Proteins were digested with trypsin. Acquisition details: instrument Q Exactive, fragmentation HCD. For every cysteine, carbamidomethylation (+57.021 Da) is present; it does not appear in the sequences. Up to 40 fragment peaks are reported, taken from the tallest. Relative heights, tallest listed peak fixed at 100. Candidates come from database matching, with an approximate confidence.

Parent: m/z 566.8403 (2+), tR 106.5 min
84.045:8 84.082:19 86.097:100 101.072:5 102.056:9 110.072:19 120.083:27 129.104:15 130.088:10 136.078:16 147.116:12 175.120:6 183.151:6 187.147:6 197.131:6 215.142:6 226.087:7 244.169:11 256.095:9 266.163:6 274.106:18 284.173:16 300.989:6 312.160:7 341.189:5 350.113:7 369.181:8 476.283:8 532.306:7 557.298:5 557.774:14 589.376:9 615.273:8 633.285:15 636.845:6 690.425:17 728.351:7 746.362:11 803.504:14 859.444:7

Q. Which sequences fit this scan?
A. ESILTLLTSR, 0.99

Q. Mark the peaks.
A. 175.120 y1 +R, 476.283 y4 +LTS, 589.376 y5 +L, 690.425 y6 +T, 803.504 y7 +L, 312.160 b3-H2O, 102.056 a1, 84.045 imm. E-H2O, 86.097 imm. L/I

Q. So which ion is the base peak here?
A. The peak at m/z 86.097 comes from imm. L/I, that is, the immonium ion of leucine or isoleucine.